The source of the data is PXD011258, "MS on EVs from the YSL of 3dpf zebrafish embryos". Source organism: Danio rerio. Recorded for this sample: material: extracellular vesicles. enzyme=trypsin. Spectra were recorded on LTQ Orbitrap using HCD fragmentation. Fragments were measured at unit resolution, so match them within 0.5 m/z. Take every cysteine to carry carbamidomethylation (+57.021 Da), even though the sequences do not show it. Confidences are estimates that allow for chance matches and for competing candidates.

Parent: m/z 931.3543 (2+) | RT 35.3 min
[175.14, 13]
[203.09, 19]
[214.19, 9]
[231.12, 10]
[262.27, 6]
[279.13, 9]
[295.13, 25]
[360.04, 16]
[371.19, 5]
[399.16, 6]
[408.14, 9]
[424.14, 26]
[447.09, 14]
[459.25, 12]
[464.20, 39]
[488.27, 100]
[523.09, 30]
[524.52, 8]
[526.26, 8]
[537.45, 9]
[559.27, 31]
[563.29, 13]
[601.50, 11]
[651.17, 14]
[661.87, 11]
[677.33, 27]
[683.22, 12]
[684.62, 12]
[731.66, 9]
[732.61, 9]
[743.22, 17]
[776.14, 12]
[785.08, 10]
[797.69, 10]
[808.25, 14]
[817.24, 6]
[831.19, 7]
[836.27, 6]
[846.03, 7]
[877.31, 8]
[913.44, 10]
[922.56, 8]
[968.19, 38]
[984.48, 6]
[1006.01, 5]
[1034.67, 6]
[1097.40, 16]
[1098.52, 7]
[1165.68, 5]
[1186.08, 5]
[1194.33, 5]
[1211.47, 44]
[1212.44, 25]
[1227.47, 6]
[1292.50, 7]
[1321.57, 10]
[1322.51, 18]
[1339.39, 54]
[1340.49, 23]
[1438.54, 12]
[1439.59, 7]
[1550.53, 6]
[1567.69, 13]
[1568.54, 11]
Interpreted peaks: 175.14 y1 | 464.20 y3 | 563.29 y4 | 677.33 y5 | 808.25 y6 | 968.19 y7 | 1097.40 y8 | 1211.47 y9 | 1339.39 y10 | 1438.54 y11 | 1567.69 y12 | 295.13 b2 | 424.14 b3 | 523.09 b4 | 651.17 b5 | 447.09 y3-NH3 | 1194.33 y9-NH3 | 1321.57 y10-H2O | 1322.51 y10-NH3 | 1550.53 y12-NH3 | 877.31 b7-NH3 | 922.56 prec-H2O++ | 1098.52 y8 M+1 | 1212.44 y9 M+1 | 1340.49 y10 M+1 | 1439.59 y11 M+1 | 1568.54 y12 M+1
Match: M(ox)M(ox)EVQNECMNVCER
How sure: high, 99%
Modifications: oxidation on M1 and oxidation on M2; Precursor mass error: +0.4 ppm; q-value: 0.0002; Protein: Beta-crystallin B1 (crybb1, Q6DGZ8); Location: 55-68; Taxon: Danio rerio; Observed mass: 1860.694 Da; Stretches of unproven order: C12-E13